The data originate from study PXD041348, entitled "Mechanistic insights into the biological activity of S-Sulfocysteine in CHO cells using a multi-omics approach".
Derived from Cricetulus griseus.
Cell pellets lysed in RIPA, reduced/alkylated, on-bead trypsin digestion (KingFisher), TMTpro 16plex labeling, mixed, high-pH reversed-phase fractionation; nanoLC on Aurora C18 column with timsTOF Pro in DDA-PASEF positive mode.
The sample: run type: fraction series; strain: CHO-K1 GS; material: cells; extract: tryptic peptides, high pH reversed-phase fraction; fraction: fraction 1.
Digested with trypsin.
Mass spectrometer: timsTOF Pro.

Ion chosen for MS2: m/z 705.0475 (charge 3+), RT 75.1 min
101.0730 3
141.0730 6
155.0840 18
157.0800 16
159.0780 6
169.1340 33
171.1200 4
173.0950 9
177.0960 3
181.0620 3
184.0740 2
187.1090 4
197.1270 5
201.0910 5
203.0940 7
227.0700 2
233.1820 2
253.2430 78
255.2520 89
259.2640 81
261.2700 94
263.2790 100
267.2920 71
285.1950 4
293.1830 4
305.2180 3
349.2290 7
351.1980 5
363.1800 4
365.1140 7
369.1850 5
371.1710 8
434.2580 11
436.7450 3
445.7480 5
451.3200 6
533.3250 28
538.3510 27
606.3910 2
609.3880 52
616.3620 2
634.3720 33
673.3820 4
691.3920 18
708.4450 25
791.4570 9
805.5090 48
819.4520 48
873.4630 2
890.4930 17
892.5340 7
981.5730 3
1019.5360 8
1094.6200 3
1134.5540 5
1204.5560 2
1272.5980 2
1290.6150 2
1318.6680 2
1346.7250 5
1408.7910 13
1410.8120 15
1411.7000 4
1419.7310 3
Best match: [TMTpro]-EVTGQAEDSSPVASK[TMTpro] 99%
Modified residues: a TMTpro tag on the N-terminus and a TMTpro tag on K15; Chemical formula: C77[13C]14H151N19[15N]4O33; Calculated mass: 2112.1196 Da; Mass error: +0.5 ppm; Neutral mass: 2112.121 Da
Peaks accounted for:
434.2580 b1
451.3200 y1
533.3250 b2
538.3510 y2
609.3880 y3
616.3620 b3-H2O
634.3720 b3
673.3820 b4-H2O
691.3920 b4
791.4570 a5
805.5090 y5
819.4520 b5
873.4630 b6-NH3
890.4930 b6
892.5340 y6
1019.5360 b7
1134.5540 b8
1204.5560 b9-NH3
1290.6150 b10-H2O